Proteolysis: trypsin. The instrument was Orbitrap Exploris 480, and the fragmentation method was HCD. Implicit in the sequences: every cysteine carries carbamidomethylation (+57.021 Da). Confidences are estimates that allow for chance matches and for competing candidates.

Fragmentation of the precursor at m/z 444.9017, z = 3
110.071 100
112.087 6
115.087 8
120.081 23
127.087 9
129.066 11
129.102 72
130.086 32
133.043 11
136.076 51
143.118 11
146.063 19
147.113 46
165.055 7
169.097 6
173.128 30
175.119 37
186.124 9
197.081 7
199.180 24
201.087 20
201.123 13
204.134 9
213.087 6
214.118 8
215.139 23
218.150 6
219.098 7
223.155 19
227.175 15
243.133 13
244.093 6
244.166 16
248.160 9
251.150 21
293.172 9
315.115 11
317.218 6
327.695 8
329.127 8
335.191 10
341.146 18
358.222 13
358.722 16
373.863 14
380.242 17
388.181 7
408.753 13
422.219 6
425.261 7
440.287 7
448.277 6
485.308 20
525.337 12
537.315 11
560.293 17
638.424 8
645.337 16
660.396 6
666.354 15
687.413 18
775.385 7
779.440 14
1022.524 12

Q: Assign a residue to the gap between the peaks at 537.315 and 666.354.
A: Gap of 129.039 observed, consistent with residue mass 129.043 for glutamate (E).

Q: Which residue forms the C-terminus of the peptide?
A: It is arginine (R).

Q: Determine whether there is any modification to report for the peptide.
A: No.

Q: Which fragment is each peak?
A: 175.12 = y1 +R | 537.32 = y4 +YAK | 666.35 = y5 +E | 779.44 = y6 +L | 1022.52 = y8 +DQ | 560.29 = y9++ +P | 373.86 = y9+++ | 214.12 = b3 +GGV | 186.12 = a3 | 112.09 = Imm-R-NH3 | 136.08 = Imm-Y

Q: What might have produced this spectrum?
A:
1. GGVPDQLEYAKR (prob. 99%)